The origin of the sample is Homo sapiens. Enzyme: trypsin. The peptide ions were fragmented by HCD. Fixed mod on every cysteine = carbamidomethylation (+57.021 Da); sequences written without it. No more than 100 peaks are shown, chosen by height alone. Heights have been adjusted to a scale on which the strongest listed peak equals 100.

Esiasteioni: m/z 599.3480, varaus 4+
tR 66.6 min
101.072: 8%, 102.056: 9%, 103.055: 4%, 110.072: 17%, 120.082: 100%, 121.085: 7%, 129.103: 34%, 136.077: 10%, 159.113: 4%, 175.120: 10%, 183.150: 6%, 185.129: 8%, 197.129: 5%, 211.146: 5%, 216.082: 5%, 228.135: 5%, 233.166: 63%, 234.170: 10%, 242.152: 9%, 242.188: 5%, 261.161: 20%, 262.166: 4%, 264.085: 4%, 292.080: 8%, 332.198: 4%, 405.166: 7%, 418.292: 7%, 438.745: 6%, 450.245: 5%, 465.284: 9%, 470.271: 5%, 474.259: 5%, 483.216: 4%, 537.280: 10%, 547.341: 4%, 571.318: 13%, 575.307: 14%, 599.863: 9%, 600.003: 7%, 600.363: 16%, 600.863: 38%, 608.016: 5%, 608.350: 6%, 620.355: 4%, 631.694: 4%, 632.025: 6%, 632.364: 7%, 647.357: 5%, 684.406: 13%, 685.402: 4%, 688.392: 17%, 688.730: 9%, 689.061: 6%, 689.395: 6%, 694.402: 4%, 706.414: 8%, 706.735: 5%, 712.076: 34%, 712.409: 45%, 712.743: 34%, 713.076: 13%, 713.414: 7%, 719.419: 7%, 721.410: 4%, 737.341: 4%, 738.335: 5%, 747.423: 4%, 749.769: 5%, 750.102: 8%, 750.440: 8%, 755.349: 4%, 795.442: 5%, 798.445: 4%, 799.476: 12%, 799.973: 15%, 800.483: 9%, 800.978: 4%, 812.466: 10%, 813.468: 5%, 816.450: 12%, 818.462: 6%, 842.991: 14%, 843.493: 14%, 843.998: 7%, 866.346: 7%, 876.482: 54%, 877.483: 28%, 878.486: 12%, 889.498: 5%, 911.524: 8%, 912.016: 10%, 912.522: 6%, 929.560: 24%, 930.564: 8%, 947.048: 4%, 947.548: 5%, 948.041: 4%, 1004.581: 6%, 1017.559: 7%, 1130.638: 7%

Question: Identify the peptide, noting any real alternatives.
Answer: {"FLAAVAHSPLAAQLKPMTPFKR": 0.99}

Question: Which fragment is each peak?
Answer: 101.072 imm. Q, 110.072 imm. H, 120.082 imm. F, 121.085 imm. F M+1, 175.120 y1, 183.150 internal-PL-CO, 185.129 internal-LA, 211.146 internal-PL, 233.166 a2, 234.170 a2 M+1, 242.152 internal-QL, 242.188 internal-LK, 261.161 b2, 262.166 b2 M+1, 332.198 b3, 438.745 y7 2+, 547.341 y4, 608.016 y16 3+, 608.350 y16 3+ M+1, 631.694 y17 3+, 632.025 y17 3+ M+1, 632.364 y17 3+ M+2, 688.392 y19 3+, 688.730 y19 3+ M+1, 689.061 y19 3+ M+2, 689.395 y19 3+ M+3, 694.402 y12 2+, 712.076 y20 3+, 712.409 y20 3+ M+1, 712.743 y20 3+ M+2, 713.076 y20 3+ M+3, 749.769 y21 3+, 750.102 y21 3+ M+1, 750.440 y21 3+ M+2, 799.476 y14 2+, 799.973 y14 2+ M+1, 842.991 y15 2+, 843.493 y15 2+ M+1, 843.998 y15 2+ M+2, 876.482 y7, 877.483 y7 M+1, 878.486 y7 M+2, 911.524 y16 2+, 947.048 y17 2+, 947.548 y17 2+ M+1, 1004.581 y8

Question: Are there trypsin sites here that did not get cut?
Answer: Missed cleavages: 1; C-terminal to K21.

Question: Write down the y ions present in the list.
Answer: y1, y4, y7, y8, y12, y14, y15, y16, y17, y19, y20 and y21.